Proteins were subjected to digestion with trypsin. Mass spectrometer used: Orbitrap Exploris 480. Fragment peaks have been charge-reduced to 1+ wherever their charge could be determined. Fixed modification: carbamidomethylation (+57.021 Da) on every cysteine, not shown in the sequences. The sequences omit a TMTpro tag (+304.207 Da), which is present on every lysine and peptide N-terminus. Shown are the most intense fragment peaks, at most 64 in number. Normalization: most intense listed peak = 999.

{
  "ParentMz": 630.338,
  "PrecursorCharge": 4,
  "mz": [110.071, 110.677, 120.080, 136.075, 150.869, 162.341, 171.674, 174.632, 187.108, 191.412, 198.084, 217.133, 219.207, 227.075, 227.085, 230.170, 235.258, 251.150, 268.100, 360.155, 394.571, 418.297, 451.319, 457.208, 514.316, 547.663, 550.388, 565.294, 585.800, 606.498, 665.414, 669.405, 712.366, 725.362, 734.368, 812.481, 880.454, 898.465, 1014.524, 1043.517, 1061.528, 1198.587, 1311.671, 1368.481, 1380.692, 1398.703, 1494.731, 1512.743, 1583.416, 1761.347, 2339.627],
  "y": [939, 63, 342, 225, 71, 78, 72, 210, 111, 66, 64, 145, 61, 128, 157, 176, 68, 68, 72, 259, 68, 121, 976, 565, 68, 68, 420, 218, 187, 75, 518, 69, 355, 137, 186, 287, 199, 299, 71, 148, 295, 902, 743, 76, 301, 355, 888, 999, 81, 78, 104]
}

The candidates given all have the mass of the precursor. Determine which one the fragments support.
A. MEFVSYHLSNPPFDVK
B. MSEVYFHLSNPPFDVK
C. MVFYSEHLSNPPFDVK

A. Matched ions (b and y): 12 for A, 9 for B and 9 for C.

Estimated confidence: 99%
Fragment matches:
y(1) +K 451.319
y(2) +V 550.388
y(3) +D 665.414
y(4) +F 812.481
b(2) +ME 565.294
b(3) +F 712.366
b(5) +VS 898.465
b(6) +Y 1061.528
b(7) +H 1198.587
b(8) +L 1311.671
b(9) +S 1398.703
b(10) +N 1512.743
b(5)-H2O 880.454
b(6)-H2O 1043.517
b(9)-H2O 1380.692
b(10)-H2O 1494.731
internal VS 187.108
internal HL 251.150
internal PFD 360.155
internal PPFD 457.208
imm H 110.071
imm F 120.080
imm Y 136.075